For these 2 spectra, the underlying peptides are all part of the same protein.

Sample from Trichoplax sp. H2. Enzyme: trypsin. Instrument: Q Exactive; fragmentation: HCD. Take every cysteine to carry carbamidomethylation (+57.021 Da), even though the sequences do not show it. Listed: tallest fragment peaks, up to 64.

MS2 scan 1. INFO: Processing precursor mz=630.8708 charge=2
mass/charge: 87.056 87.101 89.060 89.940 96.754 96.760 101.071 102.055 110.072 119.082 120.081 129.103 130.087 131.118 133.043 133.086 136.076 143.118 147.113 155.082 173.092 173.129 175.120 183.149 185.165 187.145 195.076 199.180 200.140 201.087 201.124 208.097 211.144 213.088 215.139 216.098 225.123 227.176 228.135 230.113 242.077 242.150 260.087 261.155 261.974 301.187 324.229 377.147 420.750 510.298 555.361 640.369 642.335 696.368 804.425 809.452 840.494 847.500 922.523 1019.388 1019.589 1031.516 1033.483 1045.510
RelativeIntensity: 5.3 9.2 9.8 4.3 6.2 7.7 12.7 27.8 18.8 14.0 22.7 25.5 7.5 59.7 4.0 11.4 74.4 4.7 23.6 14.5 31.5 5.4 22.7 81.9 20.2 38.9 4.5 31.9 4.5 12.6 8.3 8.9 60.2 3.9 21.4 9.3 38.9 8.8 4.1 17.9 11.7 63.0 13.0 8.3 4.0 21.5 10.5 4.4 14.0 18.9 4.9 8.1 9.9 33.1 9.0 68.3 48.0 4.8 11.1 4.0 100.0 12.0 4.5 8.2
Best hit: LQPIIGTTVYR [99%]
Assigned peaks:
175.12 y1
696.37 y6
809.45 y7
1019.59 y9
510.30 y9++
242.15 b2
225.12 b2-NH3
324.23 internal PII
101.07 imm Q
136.08 imm Y

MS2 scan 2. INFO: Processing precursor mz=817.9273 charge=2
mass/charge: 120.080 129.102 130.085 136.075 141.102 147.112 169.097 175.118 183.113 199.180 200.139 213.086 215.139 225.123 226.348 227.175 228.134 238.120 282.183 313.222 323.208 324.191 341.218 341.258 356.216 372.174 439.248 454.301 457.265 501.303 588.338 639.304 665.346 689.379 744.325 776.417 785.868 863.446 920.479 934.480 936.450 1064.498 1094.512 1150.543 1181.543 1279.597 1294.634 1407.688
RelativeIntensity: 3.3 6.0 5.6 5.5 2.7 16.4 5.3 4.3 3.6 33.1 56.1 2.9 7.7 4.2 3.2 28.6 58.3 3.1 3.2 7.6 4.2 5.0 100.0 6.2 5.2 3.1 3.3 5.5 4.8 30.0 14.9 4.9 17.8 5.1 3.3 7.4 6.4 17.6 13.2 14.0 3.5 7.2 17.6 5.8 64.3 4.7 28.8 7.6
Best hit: NLLLSCASSTSPASVK [99%]
Assigned peaks:
147.11 y1
501.30 y5
588.34 y6
689.38 y7
776.42 y8
863.45 y9
934.48 y10
1094.51 y11
1181.54 y12
1294.63 y13
228.13 b2
341.22 b3
454.30 b4
129.10 y1-H2O
130.09 y1-NH3
639.30 y13-NH3++
323.21 b3-H2O
324.19 b3-NH3
200.14 a2
313.22 a3
141.10 internal PA-CO
169.10 internal PA
199.18 internal LL-CO
227.18 internal LL

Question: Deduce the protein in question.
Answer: Perlecan-like perl 1 protein (perl 1, A0A0F6QN00, Trichoplax adhaerens).